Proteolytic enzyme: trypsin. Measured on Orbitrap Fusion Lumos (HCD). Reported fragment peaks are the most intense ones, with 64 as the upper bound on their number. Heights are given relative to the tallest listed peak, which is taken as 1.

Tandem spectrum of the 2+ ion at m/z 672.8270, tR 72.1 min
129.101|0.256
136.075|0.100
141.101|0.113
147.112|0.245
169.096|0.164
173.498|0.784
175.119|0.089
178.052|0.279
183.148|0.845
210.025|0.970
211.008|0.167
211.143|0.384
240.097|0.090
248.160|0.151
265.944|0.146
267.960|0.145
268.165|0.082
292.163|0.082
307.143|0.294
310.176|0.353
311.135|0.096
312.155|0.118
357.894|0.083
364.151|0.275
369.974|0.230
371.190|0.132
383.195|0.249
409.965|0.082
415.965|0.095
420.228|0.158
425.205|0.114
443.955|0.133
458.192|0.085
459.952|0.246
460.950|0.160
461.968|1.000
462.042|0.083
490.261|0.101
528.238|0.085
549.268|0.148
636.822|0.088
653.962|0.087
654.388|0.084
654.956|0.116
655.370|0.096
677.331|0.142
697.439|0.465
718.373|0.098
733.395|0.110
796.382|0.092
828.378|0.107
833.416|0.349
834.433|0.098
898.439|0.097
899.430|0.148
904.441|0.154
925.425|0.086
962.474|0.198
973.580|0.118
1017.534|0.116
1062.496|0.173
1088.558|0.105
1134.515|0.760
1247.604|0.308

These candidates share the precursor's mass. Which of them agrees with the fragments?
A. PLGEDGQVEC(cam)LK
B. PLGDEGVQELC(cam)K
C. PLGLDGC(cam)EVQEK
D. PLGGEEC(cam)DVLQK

B, which is PLGDEGVQELC(cam)K. b and y ions that find a matching peak: 10 for A, 14 for B, 5 for C and 5 for D.

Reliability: 0.99
Peak labels:
- a2, 183.148
- y10, 1134.515
- b2, 211.143
- y7, 833.416
- y11, 1247.604
- y2, 307.143
- y1-H2O, 129.101
- b4, 383.195
- y1, 147.112
- y8, 962.474
- y3, 420.228
- y4, 549.268
- y5, 677.331
- internal QEL, 371.190
- b8, 796.382
- b9, 925.425
- b3, 268.165